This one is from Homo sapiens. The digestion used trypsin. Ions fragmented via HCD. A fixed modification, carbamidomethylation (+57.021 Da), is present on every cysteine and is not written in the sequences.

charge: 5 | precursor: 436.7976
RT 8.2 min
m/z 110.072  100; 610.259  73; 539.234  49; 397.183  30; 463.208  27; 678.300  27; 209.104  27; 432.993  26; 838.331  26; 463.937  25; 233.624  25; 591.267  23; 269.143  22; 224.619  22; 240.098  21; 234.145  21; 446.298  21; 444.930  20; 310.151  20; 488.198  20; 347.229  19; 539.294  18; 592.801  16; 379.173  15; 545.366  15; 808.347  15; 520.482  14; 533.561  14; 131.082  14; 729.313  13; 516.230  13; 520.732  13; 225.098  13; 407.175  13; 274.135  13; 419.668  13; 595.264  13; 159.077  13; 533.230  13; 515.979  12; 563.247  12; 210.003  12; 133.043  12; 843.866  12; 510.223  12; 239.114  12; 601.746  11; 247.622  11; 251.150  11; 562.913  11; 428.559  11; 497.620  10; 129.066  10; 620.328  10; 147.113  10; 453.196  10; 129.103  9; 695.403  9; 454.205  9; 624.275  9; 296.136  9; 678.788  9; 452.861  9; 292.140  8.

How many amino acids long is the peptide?
It contains 19 residues.

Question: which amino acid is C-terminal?
Arginine, i.e. R.

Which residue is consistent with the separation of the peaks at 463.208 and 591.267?
That is a gap of 128.059, so it matches glutamine (Q) (residue mass 128.059).

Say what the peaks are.
y_3 +CQR = 463.21; y_4 +Q = 591.27; y_4^2 = 296.14; y_5 +S = 678.30; y_6 +C = 838.33; y_6^2 = 419.67; y_7^2 +H = 488.20; y_9^2 +PF = 610.26; y_9^3 = 407.18; y_10^2 +H = 678.79; y_10^3 = 452.86; y_11^2 +T = 729.31; y_12^3 +A = 510.22; y_13^2 +S = 808.35; y_13^3 = 539.23; y_14^2 +A = 843.87; y_14^3 = 562.91; y_15^3 +P = 595.26; y_16^3 +S = 624.28; b_3 +TAH = 310.15; b_4 +S = 397.18; b_5^2 +P = 247.62; y_9-NH3^2 = 601.75; b_3-H2O = 292.14; b_4-H2O = 379.17; b_6-H2O^2 = 274.14; int. AS-CO = 131.08; int. AS = 159.08; int. AH = 209.10; int. HS = 225.10; int. TH = 239.11; immonium H = 110.07; immonium C(cam) = 133.04; y_10^3 13C = 453.20; y_14^3 13C = 563.25

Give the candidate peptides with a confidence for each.
TAHSPASATHPFHCSQCQR [99%]

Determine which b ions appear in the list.
b3, b4 and b5.

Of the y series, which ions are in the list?
y3, y4, y5, y6, y7, y9, y10, y11, y12, y13, y14, y15 and y16.

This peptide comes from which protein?
Zinc finger protein 526 (ZNF526, Q8TF50), residues 294 to 312.